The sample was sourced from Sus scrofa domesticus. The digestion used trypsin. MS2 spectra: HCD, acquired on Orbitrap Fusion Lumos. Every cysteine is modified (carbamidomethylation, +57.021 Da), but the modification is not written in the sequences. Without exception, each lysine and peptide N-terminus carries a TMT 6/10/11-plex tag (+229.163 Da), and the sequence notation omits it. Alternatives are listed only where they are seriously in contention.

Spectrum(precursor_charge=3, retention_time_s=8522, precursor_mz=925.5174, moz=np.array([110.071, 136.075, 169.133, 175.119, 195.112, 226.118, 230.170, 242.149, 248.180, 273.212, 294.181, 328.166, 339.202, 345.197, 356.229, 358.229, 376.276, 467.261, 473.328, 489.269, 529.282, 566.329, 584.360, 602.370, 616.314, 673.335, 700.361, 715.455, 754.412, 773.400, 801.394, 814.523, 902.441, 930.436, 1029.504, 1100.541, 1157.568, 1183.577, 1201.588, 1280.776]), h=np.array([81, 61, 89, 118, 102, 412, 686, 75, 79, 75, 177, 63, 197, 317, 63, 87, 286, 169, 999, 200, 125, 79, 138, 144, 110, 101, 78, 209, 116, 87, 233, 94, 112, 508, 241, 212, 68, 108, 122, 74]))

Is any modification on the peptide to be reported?
Modifications to report: none.

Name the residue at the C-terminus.
The residue is lysine (K).

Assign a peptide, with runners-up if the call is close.
DPSSGQEVATPPVPQLQVLEPK
Match confidence: confident

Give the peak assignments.
195.112: internal PP
226.118: internal PQ
230.170: tag ion
242.149: internal QL
294.181: internal PPV
339.202: internal PQL
345.197: b1
358.229: y4^2
376.276: y1
467.261: internal PQLQ
473.328: y2
529.282: b3
566.329: internal PQLQV
584.360: y3-H2O
602.370: y3
616.314: b4
673.335: b5
715.455: y4
773.400: a6
801.394: b6
814.523: y5
902.441: a7
930.436: b7
1029.504: b8
1100.541: b9
1183.577: b10-H2O
1201.588: b10
1280.776: y9

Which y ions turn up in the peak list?
y1, y2, y3, y4, y5 and y9.